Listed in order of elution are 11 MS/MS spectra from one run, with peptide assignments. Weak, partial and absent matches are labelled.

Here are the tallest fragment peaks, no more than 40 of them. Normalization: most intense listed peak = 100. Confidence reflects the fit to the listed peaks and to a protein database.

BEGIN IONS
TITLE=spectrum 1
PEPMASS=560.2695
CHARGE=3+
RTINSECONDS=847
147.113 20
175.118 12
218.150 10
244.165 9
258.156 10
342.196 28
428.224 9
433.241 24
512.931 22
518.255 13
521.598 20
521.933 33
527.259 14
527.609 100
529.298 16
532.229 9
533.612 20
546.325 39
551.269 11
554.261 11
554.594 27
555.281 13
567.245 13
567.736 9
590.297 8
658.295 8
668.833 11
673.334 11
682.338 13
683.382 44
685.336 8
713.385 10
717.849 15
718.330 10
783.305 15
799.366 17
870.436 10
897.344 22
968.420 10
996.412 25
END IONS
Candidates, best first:
- RTS(ph)TQENVHLSQAK [0.60]
- RTST(ph)QENVHLSQAK [0.35]
The doubt is over which residue is modified.
Measured neutral mass: 1677.787 Da
Fragment ions under the best match: y1 at 147.113, y2 at 218.150, y4 at 433.241, y5 at 546.325, y6 at 683.382, y6++ at 342.196, b2 at 258.156, b6 at 783.305, b7 at 897.344, b8 at 996.412, b9++ at 567.245, y5-NH3 at 529.298, b4-H3PO4 at 428.224, b6-H3PO4 at 685.336, b7-H3PO4 at 799.366, b9-H3PO4++ at 518.255, b11-H2O++ at 658.295, b12-H3PO4++ at 682.338, b13-H3PO4++ at 717.849, a8 at 968.420, p-H3PO4+++ at 527.609, p-H2O+++ at 554.261, p-NH3+++ at 554.594

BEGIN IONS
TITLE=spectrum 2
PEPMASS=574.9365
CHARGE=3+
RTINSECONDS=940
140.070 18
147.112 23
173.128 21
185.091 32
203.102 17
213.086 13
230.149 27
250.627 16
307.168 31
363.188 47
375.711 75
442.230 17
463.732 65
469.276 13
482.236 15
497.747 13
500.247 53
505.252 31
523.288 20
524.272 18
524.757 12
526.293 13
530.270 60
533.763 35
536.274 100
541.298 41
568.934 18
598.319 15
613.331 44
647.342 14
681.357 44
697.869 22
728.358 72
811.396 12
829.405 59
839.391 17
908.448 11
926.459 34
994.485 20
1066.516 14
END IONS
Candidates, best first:
- ETTKVGT(ph)PTDIHSEK [0.99]
Modifications: phosphorylation on T7
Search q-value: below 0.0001
Measured neutral mass: 1721.788 Da
Fragment ions: y1 at 147.112, y3 at 363.188, y4 at 500.247, y4++ at 250.627, y5 at 613.331, y5++ at 307.168, y6 at 728.358, y7 at 829.405, y8 at 926.459, y8++ at 463.732, y4-H2O at 482.236, y7-H2O at 811.396, y8-H2O at 908.448, y9-H3PO4++ at 505.252, y10-H3PO4 at 1066.516, y10-H3PO4++ at 533.763, y12-H3PO4++ at 647.342, y13-H3PO4++ at 697.869, b2-H2O at 213.086, b4-H2O at 442.230, b5-H2O at 541.298, b6-H2O at 598.319, a2 at 203.102, p-H2O+++ at 568.934, internal TK at 230.149

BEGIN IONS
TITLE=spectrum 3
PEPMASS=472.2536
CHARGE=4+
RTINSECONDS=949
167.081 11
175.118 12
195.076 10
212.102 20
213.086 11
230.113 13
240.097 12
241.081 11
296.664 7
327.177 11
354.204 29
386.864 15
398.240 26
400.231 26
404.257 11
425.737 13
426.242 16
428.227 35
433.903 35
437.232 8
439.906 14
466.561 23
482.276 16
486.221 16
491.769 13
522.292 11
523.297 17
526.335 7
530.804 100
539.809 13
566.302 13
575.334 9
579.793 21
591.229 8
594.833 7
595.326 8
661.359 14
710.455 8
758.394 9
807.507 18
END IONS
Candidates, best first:
- RTS(ph)PSKPSSAPALKPGPK [0.75]
- RT(ph)SPSKPSSAPALKPGPK [0.10]
The doubt is over which residue is modified.
Measured neutral mass: 1884.985 Da
Fragment ions under the best match: y4 at 398.240, y5 at 526.335, y7 at 710.455, y8 at 807.507, y8++ at 404.257, y12++ at 575.334, b3-H3PO4 at 327.177, b5-H2O at 591.229

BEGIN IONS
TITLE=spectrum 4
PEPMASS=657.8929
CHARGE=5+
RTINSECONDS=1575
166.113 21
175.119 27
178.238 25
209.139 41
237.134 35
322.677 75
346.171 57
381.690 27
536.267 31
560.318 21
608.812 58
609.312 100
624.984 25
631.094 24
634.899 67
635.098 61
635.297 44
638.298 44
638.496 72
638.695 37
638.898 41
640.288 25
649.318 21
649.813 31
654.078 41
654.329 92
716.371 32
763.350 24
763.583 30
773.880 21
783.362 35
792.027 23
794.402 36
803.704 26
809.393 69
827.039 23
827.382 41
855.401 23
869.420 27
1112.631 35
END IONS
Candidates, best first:
- HVMSVHAS(ph)GDASHTARDEVDAAESTPTDRR [0.25]
- HVMSVHASGDAS(ph)HTARDEVDAAESTPTDRR [0.15]
- HVMSVHASGDASHT(ph)ARDEVDAAESTPTDRR [0.05]
- HVMSVHASGDASHTARDEVDAAEST(ph)PTDRR [0.05]
The doubt is over which residue is modified.
Measured neutral mass: 3284.428 Da
Fragment ions under the best match: y1 at 175.119, y2++ at 166.113, y5++ at 322.677, b2 at 237.134, b6++ at 346.171, b7++ at 381.690, b5-H2O at 536.267, a2 at 209.139, p-H3PO4^5 at 638.298, p-H3PO4^5 M+1 at 638.496, p-H3PO4^5 M+2 at 638.695, p-H3PO4^5 M+3 at 638.898

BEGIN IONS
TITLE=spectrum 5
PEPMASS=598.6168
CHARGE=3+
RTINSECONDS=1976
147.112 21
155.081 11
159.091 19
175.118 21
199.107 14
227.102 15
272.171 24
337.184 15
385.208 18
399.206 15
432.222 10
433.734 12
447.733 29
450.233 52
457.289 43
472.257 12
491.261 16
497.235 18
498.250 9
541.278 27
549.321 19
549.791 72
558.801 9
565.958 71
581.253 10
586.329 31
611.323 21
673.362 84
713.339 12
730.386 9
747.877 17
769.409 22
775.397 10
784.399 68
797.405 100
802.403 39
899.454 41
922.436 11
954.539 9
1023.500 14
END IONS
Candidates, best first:
- GAGSRLS(ph)WPESEGKPR [0.65]
- GAGS(ph)RLSWPESEGKPR [0.30]
The doubt is over which residue is modified.
Measured neutral mass: 1792.829 Da
Fragment ions under the best match: y1 at 175.118, y2 at 272.171, y4 at 457.289, y5 at 586.329, y6 at 673.362, y6++ at 337.184, y7 at 802.403, y8 at 899.454, y8++ at 450.233, y7-H2O at 784.399, b7-H3PO4 at 611.323, b8-H3PO4 at 797.405, b8-H3PO4++ at 399.206, b9-H3PO4++ at 447.733, b10-H3PO4 at 1023.500, p-H3PO4+++ at 565.958, internal PE-CO at 199.107, internal PE at 227.102, immonium W at 159.091

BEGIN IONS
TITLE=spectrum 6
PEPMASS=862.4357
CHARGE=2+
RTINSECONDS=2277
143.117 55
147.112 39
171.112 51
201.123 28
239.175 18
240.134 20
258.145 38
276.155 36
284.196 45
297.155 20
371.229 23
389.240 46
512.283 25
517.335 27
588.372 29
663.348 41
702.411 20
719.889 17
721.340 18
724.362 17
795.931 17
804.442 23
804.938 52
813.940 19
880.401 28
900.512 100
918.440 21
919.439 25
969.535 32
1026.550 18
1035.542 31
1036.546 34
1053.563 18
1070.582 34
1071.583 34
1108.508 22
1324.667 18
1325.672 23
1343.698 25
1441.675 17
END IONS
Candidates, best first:
- GLLSGQTS(ph)PTNAKLEK [0.95]
Modifications: phosphorylation on S8
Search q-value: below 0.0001
Measured neutral mass: 1722.857 Da
Fragment ions: y1 at 147.112, y2 at 276.155, y3 at 389.240, y4 at 517.335, y5 at 588.372, y6 at 702.411, y8 at 900.512, b2 at 171.112, b3 at 284.196, b4 at 371.229, y2-H2O at 258.145, y9-H3PO4 at 969.535, y10-H3PO4 at 1070.582, a2 at 143.117, internal LS at 201.123, internal PTNAK at 512.283, y10-H3PO4 M+1 at 1071.583

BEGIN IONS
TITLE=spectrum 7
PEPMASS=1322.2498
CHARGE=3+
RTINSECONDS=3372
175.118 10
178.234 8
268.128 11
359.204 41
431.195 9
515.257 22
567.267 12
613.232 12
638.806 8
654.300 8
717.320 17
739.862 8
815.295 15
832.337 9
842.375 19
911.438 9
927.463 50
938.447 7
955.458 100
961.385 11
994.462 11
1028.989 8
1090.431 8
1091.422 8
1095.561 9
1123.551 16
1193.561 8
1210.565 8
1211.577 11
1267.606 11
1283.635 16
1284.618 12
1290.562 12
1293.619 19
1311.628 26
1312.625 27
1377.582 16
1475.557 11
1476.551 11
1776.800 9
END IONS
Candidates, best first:
- SRGEHSSTLPASTPSYTSGTSPTSLSSLEEDSDSS(ph)PSR [0.80]
- SRGEHSSTLPASTPSYTSGTSPTSLSSLEEDSDS(ph)SPSR [0.05]
The doubt is over which residue is modified.
Measured neutral mass: 3963.728 Da
Fragment ions under the best match: y1 at 175.118, y3 at 359.204, y5 at 613.232, y7 at 815.295, y13 at 1475.557, b5 at 567.267, b6 at 654.300, b8 at 842.375, b9 at 955.458, b11 at 1123.551, b13 at 1311.628, y5-H3PO4 at 515.257, y7-H3PO4 at 717.320, y8-H3PO4 at 832.337, y9-H3PO4 at 961.385, y10-H3PO4 at 1090.431, y12-H3PO4 at 1290.562, y13-H3PO4 at 1377.582, b12-NH3 at 1193.561, b13-H2O at 1293.619, b20-NH3++ at 994.462, a9 at 927.463, a11 at 1095.561, a13 at 1283.635, b13 M+1 at 1312.625, y13 M+1 at 1476.551

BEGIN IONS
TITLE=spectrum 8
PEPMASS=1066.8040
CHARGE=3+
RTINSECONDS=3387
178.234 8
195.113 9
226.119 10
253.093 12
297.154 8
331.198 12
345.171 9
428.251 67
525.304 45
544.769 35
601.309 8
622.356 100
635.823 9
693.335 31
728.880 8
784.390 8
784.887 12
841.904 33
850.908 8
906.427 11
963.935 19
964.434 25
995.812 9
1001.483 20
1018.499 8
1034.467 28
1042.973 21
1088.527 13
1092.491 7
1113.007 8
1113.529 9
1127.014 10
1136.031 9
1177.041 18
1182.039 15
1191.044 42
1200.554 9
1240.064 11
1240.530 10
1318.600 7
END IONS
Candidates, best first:
- MGRFPVREDLS(ph)DVTDEDT(ph)GPAQPPPPSK [0.80]
- MGRFPVREDLS(ph)DVT(ph)DEDTGPAQPPPPSK [0.05]
The doubt is over which residue is modified.
Measured neutral mass: 3197.390 Da
Fragment ions under the best match: y3 at 331.198, y4 at 428.251, y5 at 525.304, y6 at 622.356, b3 at 345.171, b9 at 1088.527, b9++ at 544.769, b10++ at 601.309, b11-H3PO4++ at 635.823, b12-H3PO4++ at 693.335, b15-H3PO4++ at 850.908, internal PP at 195.113, internal QP at 226.119, internal PAQ at 297.154

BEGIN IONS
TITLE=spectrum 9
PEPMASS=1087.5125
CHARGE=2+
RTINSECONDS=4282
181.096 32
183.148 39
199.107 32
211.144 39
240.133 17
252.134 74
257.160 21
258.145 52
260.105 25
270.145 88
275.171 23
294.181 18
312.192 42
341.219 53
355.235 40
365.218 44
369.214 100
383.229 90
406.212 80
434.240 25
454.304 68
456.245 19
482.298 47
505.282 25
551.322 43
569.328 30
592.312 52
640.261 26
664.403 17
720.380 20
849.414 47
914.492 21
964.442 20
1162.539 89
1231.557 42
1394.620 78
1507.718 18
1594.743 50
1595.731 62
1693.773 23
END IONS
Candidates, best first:
- LPTAVSLYS(ph)PTDEQSVMQK [0.99]
Modifications: phosphorylation on S9
Measured neutral mass: 2173.010 Da
Fragment ions: y2 at 275.171, y3 at 406.212, y4 at 505.282, y5 at 592.312, y7 at 849.414, y8 at 964.442, y10 at 1162.539, b2 at 211.144, b3 at 312.192, b4 at 383.229, b5 at 482.298, b6 at 569.328, y2-H2O at 257.160, y2-NH3 at 258.145, y11-H3PO4 at 1231.557, y12-H3PO4 at 1394.620, y13-H3PO4 at 1507.718, y14-H3PO4 at 1594.743, b3-H2O at 294.181, b4-H2O at 365.218, b6-H2O at 551.322, b7-H2O at 664.403, b9-H3PO4 at 914.492, a2 at 183.148, a4 at 355.235, a5 at 454.304, internal PT-H2O at 181.096, internal PT at 199.107, internal PTA-H2O at 252.134, internal MQ at 260.105, internal PTA at 270.145, internal PTAV at 369.214, internal PTAVS at 456.245

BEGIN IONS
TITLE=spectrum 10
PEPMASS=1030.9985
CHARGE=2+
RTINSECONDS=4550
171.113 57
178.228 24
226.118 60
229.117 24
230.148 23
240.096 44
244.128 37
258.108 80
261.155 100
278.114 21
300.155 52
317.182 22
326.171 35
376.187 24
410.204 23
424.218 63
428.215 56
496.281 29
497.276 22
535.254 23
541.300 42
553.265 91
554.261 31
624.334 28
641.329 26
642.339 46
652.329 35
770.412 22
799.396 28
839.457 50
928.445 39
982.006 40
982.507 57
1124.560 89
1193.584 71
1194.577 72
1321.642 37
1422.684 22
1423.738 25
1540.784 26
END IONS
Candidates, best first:
- GLEQLTKS(ph)PVEFVEYNK [0.98]
Modifications: phosphorylation on S8
Measured neutral mass: 2059.982 Da
Fragment ions: y2 at 261.155, y3 at 424.218, y4 at 553.265, y5 at 652.329, y6 at 799.396, y7 at 928.445, y9 at 1124.560, b2 at 171.113, b3 at 300.155, b4 at 428.215, b5 at 541.300, b6 at 642.339, y2-NH3 at 244.128, y4-H2O at 535.254, y10-H3PO4 at 1193.584, b4-H2O at 410.204, b6-H2O at 624.334, b8-H3PO4 at 839.457, b14-H3PO4++ at 770.412, p-H3PO4++ at 982.006, internal VE at 229.117, internal TK at 230.148, internal EQ-H2O at 240.096, internal EQ at 258.108, internal YN at 278.114, internal PVE at 326.171, internal VEF at 376.187, p-H3PO4++ M+1 at 982.507, y10-H3PO4 M+1 at 1194.577

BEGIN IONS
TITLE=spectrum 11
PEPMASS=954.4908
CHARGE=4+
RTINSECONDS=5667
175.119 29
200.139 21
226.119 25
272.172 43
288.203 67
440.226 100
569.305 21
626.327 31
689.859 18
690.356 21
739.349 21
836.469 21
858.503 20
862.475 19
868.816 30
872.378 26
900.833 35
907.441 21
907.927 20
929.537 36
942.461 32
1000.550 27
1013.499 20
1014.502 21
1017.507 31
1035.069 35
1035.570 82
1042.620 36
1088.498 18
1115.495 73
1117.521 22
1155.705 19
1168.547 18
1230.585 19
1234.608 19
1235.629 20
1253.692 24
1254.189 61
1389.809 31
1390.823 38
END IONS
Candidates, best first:
- REAT(ph)PPGTPGAPPPPATAPGPGGATAAPHLLAASILADLR [0.75]
- REATPPGT(ph)PGAPPPPATAPGPGGATAAPHLLAASILADLR [0.15]
The doubt is over which residue is modified.
Measured neutral mass: 3813.934 Da
Fragment ions under the best match: y1 at 175.119, y2 at 288.203, y8 at 858.503, y9 at 929.537, y10 at 1042.620, y11 at 1155.705, y13 at 1389.809, y22++ at 1035.069, y27++ at 1253.692, y29+++ at 900.833, b11 at 1115.495, b4-H3PO4 at 440.226, b8-H2O at 872.378, b11-H3PO4 at 1017.507, internal PGA at 226.119, y22++ M+1 at 1035.570, y27++ M+1 at 1254.189, y13 M+1 at 1390.823

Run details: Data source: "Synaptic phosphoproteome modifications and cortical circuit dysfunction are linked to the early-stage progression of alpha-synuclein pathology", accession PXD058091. Organism: Mus musculus. Conditions of this sample: strain: C57; material: sensorimotor cortex homogenate; treatment: alpha-synuclein preformed fibrils; time: 3 months post-injection; extract: phosphopeptide enrichment (PolyMAC). The proteins underwent trypsin digestion. The instrument in this experiment was Orbitrap Fusion Lumos; ions were fragmented by HCD.